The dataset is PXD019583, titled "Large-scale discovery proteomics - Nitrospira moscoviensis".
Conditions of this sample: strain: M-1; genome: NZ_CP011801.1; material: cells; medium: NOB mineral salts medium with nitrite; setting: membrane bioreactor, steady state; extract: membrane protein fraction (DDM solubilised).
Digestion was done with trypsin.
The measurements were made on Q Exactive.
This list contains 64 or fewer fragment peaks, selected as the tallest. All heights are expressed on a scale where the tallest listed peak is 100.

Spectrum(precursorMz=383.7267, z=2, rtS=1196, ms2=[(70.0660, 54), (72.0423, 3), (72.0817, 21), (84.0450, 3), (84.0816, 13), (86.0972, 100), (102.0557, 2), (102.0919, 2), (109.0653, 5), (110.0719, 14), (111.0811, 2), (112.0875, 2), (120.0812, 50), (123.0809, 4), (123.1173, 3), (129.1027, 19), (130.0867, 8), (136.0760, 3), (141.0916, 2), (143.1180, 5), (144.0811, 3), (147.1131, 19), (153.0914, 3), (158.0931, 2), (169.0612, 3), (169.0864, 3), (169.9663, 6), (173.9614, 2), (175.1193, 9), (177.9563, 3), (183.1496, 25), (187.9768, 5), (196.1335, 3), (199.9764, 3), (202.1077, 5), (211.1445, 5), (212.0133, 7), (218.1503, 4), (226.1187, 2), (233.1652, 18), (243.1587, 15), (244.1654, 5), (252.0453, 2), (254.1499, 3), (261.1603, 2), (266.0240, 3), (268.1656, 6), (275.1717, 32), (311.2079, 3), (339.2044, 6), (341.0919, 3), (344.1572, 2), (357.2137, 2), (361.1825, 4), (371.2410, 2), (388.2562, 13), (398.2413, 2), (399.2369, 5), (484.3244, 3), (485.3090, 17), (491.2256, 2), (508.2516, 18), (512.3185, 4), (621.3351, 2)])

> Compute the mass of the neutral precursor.
With 1.00728 as the proton mass, (m/z − 1.00728) × 2 = 765.439 Da.

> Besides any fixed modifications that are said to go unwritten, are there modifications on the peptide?
Yes, specifically cyclisation to pyroglutamate on the N-terminus.

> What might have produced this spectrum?
(pyro)-QGLPIGAK
Match confidence: 99%

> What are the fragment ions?
imm(P): 70.0660
a(1): 84.0450
imm(K-NH3): 84.0816
imm(L/I): 86.0972
y(1)-H2O: 129.1027
y(1)-NH3: 130.0867
y(1): 147.1131
b(2): 169.0612
int(LP-CO): 183.1496
int(LP): 211.1445
y(2): 218.1503
y(5)++: 243.1587
a(3): 254.1499
int(GLP): 268.1656
y(3): 275.1717
int(PIGA): 339.2044
y(4): 388.2562
y(5): 485.3090